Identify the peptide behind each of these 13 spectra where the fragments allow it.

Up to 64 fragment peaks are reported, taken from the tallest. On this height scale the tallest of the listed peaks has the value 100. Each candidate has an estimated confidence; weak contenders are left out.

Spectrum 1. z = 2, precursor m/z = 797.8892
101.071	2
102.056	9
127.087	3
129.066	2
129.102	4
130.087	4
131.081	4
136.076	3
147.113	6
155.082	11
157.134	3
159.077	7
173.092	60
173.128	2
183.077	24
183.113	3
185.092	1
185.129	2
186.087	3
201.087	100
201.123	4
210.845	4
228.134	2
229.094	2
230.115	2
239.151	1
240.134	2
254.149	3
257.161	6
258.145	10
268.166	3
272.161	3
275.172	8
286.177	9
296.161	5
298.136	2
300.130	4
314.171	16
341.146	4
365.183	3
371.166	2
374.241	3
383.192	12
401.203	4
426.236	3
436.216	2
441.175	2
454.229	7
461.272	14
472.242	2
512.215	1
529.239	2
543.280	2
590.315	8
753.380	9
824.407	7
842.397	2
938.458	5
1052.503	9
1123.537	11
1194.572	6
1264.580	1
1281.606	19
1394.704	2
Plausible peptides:
1. (ac)-SAISAANNAYESVQK: probable
Error: +0.2 ppm | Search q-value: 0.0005 | Order not fixed by the main ion series: S1-A2
Assigned peaks: {"147.113": "y1", "275.172": "y2", "374.241": "y3", "461.272": "y4", "590.315": "y5", "753.380": "y6", "824.407": "y7", "938.458": "y8", "1052.503": "y9", "1123.537": "y10", "1194.572": "y11", "1281.606": "y12", "1394.704": "y13", "201.087": "b2", "314.171": "b3", "401.203": "b4", "472.242": "b5", "543.280": "b6", "842.397": "b9", "129.102": "y1-H2O", "130.087": "y1-NH3", "257.161": "y2-H2O", "258.145": "y2-NH3", "1264.580": "y12-NH3", "183.077": "b2-H2O", "296.161": "b3-H2O", "383.192": "b4-H2O", "454.229": "b5-H2O", "102.056": "a1", "173.092": "a2", "286.177": "a3", "131.081": "internal-SA-CO", "157.134": "internal-AI-CO", "159.077": "internal-SA", "173.128": "internal-IS-CO", "183.113": "internal-IS-H2O", "185.129": "internal-AI", "186.087": "internal-AN", "201.123": "internal-IS", "228.134": "internal-VQ", "229.094": "internal-NN", "230.115": "internal-SAA", "254.149": "internal-AIS-H2O", "272.161": "internal-AIS", "300.130": "internal-ANN", "371.166": "internal-AANN", "101.071": "immonium Q", "136.076": "immonium Y"}

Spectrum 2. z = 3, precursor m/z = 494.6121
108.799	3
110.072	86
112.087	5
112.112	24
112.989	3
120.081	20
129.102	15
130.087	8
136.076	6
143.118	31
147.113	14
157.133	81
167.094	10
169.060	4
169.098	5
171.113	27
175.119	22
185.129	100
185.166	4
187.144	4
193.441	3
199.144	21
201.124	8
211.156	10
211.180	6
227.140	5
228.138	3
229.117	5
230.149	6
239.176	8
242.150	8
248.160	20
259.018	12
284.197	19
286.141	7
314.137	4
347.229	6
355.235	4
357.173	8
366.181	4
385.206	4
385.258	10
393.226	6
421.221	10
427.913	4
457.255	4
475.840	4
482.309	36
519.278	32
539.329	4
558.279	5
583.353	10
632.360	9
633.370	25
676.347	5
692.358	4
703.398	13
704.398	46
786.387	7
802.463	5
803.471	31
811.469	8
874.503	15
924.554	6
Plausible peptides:
1. (+26)-ISGHHLDITPPLR: probable
Error: -0.4 ppm | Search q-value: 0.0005 | Order not fixed by the main ion series: I1-S2, G3-H4, P11-L12
Assigned peaks: {"175.119": "y1", "385.258": "y3", "482.309": "y4", "583.353": "y5", "811.469": "y7", "924.554": "y8", "227.140": "b2", "421.221": "b4", "558.279": "b5", "786.387": "b7", "112.112": "a1", "199.144": "a2", "393.226": "a4", "110.072": "immonium H", "112.087": "immonium R-NH3"}

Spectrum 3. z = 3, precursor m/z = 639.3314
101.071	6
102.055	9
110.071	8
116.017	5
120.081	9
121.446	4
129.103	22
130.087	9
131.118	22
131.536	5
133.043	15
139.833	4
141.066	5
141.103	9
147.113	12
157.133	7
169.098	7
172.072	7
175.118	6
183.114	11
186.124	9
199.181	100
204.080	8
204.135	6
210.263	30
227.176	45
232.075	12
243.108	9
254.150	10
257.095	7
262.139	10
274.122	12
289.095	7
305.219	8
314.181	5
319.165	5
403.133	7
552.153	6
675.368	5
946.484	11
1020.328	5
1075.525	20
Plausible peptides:
1. IILC(cam)AGNVEGVDK(cam)VEDK: outside chance
2. IILC(cam)AGNVEGVDKVE(cam)DK: outside chance
Assigned peaks for the leading candidate: {"147.113": "y1", "262.139": "y2", "675.368": "y5", "946.484": "y8", "1075.525": "y9", "227.176": "b2", "129.103": "y1-H2O", "130.087": "y1-NH3", "199.181": "a2", "172.072": "internal-GN", "204.080": "internal-C(cam)A-CO", "232.075": "internal-C(cam)A", "243.108": "internal-AGN", "274.122": "internal-LC(cam)", "289.095": "internal-C(cam)AG", "102.055": "immonium E", "133.043": "immonium C(cam)"}

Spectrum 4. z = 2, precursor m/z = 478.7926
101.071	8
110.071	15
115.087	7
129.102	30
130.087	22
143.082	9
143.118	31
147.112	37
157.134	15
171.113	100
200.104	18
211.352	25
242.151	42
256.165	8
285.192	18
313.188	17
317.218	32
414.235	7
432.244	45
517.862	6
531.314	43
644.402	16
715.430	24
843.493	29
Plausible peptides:
1. (cam)-LAALIDVGK: favoured
Assigned peaks: {"147.112": "y1", "531.314": "y5", "644.402": "y6", "715.430": "y7", "171.113": "b1", "242.151": "b2", "313.188": "b3", "129.102": "y1-H2O", "130.087": "y1-NH3", "143.118": "a1", "285.192": "a3", "115.087": "internal-AA-CO", "143.082": "internal-AA", "256.165": "internal-AAL"}

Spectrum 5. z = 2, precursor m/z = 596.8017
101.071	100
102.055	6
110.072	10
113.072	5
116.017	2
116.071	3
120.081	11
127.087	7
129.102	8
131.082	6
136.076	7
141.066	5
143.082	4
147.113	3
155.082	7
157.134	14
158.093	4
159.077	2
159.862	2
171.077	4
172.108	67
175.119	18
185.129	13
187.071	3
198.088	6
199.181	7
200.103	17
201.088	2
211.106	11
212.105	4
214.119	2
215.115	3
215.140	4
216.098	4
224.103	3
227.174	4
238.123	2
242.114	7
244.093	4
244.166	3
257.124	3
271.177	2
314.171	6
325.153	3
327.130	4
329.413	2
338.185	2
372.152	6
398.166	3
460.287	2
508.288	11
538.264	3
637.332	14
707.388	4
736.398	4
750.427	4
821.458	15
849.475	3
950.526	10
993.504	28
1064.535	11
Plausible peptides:
1. (cam)-AAGDAIEGYIR: favoured
Assigned peaks: {"175.119": "y1", "508.288": "y4", "637.332": "y5", "821.458": "y7", "993.504": "y9", "1064.535": "y10", "200.103": "b2", "257.124": "b3", "372.152": "b4", "158.093": "y1-NH3", "271.177": "y2-NH3", "538.264": "b6-H2O", "101.071": "a1", "172.108": "a2", "157.134": "internal-AI-CO", "159.077": "internal-DA-CO", "185.129": "internal-AI", "187.071": "internal-DA", "244.093": "internal-AGD", "314.171": "internal-AIE", "102.055": "immonium E", "136.076": "immonium Y"}

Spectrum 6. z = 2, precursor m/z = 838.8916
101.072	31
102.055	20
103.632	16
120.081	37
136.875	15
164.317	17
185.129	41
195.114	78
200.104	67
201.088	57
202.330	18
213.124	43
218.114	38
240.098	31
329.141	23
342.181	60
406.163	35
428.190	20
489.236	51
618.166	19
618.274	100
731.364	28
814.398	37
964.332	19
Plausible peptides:
1. (+26)-VSFEELTAEGNQQQA: uncertain
Assigned peaks: {"218.114": "y2", "213.124": "b2", "489.236": "b4", "618.274": "b5", "731.364": "b6", "200.104": "y2-H2O", "201.088": "y2-NH3", "195.114": "b2-H2O", "342.181": "b3-H2O", "814.398": "b7-H2O", "185.129": "a2", "406.163": "internal-FEE", "428.190": "internal-GNQQ", "101.072": "immonium Q", "102.055": "immonium E", "120.081": "immonium F"}

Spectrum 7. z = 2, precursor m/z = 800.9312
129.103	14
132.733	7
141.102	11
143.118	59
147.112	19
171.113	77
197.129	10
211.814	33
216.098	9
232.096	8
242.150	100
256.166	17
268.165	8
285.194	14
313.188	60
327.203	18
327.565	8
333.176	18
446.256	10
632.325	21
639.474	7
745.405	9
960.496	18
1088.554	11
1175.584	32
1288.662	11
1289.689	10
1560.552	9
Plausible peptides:
1. AVAALSQSQLGELGEK: secure
Error: +0.7 ppm | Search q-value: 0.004 | Order not fixed by the main ion series: A1-V2, S8-Q9, G11-E12, G14-E15
Assigned peaks: {"147.112": "y1", "333.176": "y3", "446.256": "y4", "632.325": "y6", "745.405": "y7", "960.496": "y9", "1088.554": "y10", "1175.584": "y11", "1288.662": "y12", "171.113": "b2", "242.150": "b3", "313.188": "b4", "129.103": "y1-H2O", "143.118": "a2", "285.194": "a4", "216.098": "internal-SQ", "256.166": "internal-AAL"}

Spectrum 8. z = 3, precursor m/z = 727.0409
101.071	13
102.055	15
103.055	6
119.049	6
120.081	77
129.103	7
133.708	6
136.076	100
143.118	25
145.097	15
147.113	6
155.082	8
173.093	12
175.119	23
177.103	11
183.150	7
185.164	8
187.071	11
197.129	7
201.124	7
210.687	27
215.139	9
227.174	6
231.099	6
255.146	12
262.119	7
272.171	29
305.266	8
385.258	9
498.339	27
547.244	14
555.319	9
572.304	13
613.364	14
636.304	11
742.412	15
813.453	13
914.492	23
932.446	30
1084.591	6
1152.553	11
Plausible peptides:
1. (cam)-IRDLM(ox)TEYGLTAEDILPR: favoured
Assigned peaks: {"175.119": "y1", "272.171": "y2", "385.258": "y3", "498.339": "y4", "613.364": "y5", "742.412": "y6", "813.453": "y7", "914.492": "y8", "1084.591": "y10", "555.319": "b4", "932.446": "b7", "1152.553": "b9", "255.146": "y2-NH3", "143.118": "a1", "145.097": "internal-TA-CO", "155.082": "internal-TA-H2O", "173.093": "internal-TA", "197.129": "internal-LT-H2O", "215.139": "internal-LT", "227.174": "internal-IL", "231.099": "internal-TE", "102.055": "immonium E", "136.076": "immonium Y"}

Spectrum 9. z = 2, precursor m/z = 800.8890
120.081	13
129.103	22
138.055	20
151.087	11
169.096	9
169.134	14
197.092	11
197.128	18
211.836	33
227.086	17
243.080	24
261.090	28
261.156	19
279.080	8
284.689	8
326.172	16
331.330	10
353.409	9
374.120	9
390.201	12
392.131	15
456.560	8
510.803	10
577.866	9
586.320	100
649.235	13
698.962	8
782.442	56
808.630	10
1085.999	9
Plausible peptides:
1. (ac)-AM(ox)MADAAVPVPVEGGK: outside chance
Assigned peaks: {"261.156": "y3", "390.201": "y4", "586.320": "y6", "782.442": "y8", "261.090": "b2", "392.131": "b3", "649.235": "b6", "129.103": "y1-H2O", "197.092": "b2-CH4SO", "243.080": "b2-H2O", "374.120": "b3-H2O", "169.134": "internal-VP-CO", "197.128": "internal-VP", "326.172": "internal-PVE"}

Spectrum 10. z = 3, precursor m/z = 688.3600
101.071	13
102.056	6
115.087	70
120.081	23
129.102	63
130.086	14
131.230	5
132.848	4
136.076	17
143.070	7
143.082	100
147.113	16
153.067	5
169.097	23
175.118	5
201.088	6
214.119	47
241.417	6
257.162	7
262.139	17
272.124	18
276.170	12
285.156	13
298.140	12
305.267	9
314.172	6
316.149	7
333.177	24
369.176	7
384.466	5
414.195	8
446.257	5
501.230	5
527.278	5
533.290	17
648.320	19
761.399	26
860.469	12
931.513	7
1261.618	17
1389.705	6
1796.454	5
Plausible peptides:
1. AAAAEIFKN(deam)SQAVIDSIADK: favoured
2. AAAAEIFKNSQ(deam)AVIDSIADK: outside chance
Assigned peaks for the leading candidate: {"147.113": "y1", "262.139": "y2", "333.177": "y3", "446.257": "y4", "533.290": "y5", "648.320": "y6", "761.399": "y7", "860.469": "y8", "931.513": "y9", "1261.618": "y12", "1389.705": "y13", "143.082": "b2", "214.119": "b3", "285.156": "b4", "414.195": "b5", "527.278": "b6", "129.102": "y1-H2O", "130.086": "y1-NH3", "316.149": "y3-NH3", "115.087": "a2", "257.162": "a4", "201.088": "internal-AE", "272.124": "internal-AAE", "276.170": "internal-FK", "314.172": "internal-AEI", "101.071": "immonium Q", "102.056": "immonium E", "120.081": "immonium F"}

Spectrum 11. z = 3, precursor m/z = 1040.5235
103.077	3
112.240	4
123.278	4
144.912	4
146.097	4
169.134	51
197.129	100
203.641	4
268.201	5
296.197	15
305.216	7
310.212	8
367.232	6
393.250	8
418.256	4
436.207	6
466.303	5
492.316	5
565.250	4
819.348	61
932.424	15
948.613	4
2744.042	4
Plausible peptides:
1. (+26)-LGVPVIGVVDTNHSPEGIDYVIPGNDDSSK: uncertain
Assigned peaks: {"436.207": "y4", "819.348": "y8", "932.424": "y9", "197.129": "b2", "296.197": "b3", "393.250": "b4", "492.316": "b5", "169.134": "a2", "268.201": "a3", "310.212": "internal-PVI", "367.232": "internal-PVIG", "466.303": "internal-PVIGV"}

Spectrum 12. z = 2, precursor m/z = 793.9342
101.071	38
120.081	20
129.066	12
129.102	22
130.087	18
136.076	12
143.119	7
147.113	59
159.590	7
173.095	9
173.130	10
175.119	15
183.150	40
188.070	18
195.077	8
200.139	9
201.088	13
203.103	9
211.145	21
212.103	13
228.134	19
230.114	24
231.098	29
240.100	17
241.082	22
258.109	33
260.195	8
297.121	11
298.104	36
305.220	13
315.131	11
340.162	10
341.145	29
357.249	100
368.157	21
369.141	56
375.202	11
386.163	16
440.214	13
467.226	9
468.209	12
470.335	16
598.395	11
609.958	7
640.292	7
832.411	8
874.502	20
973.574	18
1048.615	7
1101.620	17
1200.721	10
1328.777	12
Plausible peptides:
1. QEGAVQVFEGALPIK selected as M+1: secure
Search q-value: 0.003 | Order not fixed by the main ion series: Q1-E2, F8-E9, G10-A11
Assigned peaks: {"147.113": "y1", "260.195": "y2", "357.249": "y3", "470.335": "y4", "598.395": "y6", "874.502": "y8", "973.574": "y9", "1101.620": "y10", "1200.721": "y11", "1328.777": "y13", "258.109": "b2", "315.131": "b3", "386.163": "b4", "129.102": "y1-H2O", "130.087": "y1-NH3", "240.100": "b2-H2O", "241.082": "b2-NH3", "297.121": "b3-H2O", "298.104": "b3-NH3", "368.157": "b4-H2O", "369.141": "b4-NH3", "467.226": "b5-H2O", "468.209": "b5-NH3", "101.071": "a1", "230.114": "a2", "129.066": "internal-GA", "183.150": "internal-LP-CO", "200.139": "internal-VQ-CO", "211.145": "internal-LP", "228.134": "internal-VQ", "375.202": "internal-QVF", "120.081": "immonium F"}

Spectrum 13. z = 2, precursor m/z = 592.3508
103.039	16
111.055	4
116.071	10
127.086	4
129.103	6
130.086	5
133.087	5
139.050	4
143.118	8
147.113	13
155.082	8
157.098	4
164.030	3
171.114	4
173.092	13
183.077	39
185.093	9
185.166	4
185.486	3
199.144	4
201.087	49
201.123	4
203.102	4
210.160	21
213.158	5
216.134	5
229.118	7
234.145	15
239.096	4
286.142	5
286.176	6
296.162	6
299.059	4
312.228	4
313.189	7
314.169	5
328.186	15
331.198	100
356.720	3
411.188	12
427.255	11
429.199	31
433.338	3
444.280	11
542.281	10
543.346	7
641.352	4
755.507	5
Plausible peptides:
1. (ac)-TGLDLVVIPSK: probable
Error: +0.9 ppm | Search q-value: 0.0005 | Order not fixed by the main ion series: T1-G2
Assigned peaks: {"147.113": "y1", "234.145": "y2", "331.198": "y3", "444.280": "y4", "543.346": "y5", "755.507": "y7", "201.087": "b2", "314.169": "b3", "429.199": "b4", "542.281": "b5", "641.352": "b6", "129.103": "y1-H2O", "130.086": "y1-NH3", "216.134": "y2-H2O", "313.189": "y3-H2O", "427.255": "y4-NH3", "183.077": "b2-H2O", "296.162": "b3-H2O", "411.188": "b4-H2O", "116.071": "a1", "173.092": "a2", "286.176": "a3", "143.118": "internal-GL-CO", "157.098": "internal-PS-CO", "171.114": "internal-GL", "185.093": "internal-PS", "185.166": "internal-LV-CO", "199.144": "internal-VV", "201.123": "internal-LD-CO", "213.158": "internal-LV", "229.118": "internal-LD", "286.142": "internal-GLD", "312.228": "internal-LVV", "328.186": "internal-DLV"}

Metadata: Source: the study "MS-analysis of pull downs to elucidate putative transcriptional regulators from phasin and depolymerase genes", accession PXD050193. Sample from Cupriavidus necator H16. Biotinylated promoter DNA on streptavidin magnetic beads pulled down proteins from French-press lysates. Eluates were separated by SDS-PAGE, then in-gel reduced, alkylated and trypsin-digested, and desalted on C18 StageTips. Analysis used a 50 cm C18 nanoLC column on a Q Exactive HF, DDA top10 HCD. Peptides were generated by digestion with trypsin. Analysis was carried out on Q Exactive HF. Where isotope peaks gave a fragment's charge, it was converted to its singly charged m/z.